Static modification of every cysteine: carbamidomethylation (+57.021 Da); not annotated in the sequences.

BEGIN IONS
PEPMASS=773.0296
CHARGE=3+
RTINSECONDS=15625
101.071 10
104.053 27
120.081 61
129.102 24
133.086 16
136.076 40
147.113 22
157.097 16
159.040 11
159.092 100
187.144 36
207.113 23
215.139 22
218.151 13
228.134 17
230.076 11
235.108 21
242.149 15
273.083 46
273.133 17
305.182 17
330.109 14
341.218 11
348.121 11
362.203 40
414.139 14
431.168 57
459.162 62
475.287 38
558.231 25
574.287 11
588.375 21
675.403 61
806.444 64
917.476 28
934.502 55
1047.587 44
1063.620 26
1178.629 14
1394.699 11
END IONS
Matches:
- [Carbamyl]-DNWVSFMDTMLQMSILGSAK (very strong)
Monoisotopic mass: 2316.0589 Da | Matched intensity: 80% | Taxon: Homo sapiens | Order not shown by the fragments: S5-M7, D8-T9
Peaks accounted for: 101.071: Q immonium, 104.053: M immonium, 120.081: F immonium, 129.102: y1-H2O, 147.113: y1, 159.040: b1, 159.092: W immonium, 207.113: int. SF-CO, 218.151: y2, 235.108: int. SF, 242.149: int. LQ, 273.083: b2, 305.182: y3, 330.109: int. MDT-H2O, 348.121: int. MDT, 362.203: y4, 431.168: a3, 459.162: b3, 475.287: y5, 558.231: b4, 588.375: y6, 675.403: y7, 806.444: y8, 917.476: y9-NH3, 934.502: y9, 1047.587: y10, 1178.629: y11, 1394.699: y13

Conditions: The biological source of the sample is Homo sapiens. Sample conditions: material: cell line; strain: SNU119. The proteins underwent trypsin digestion. Fragmentation was done with HCD.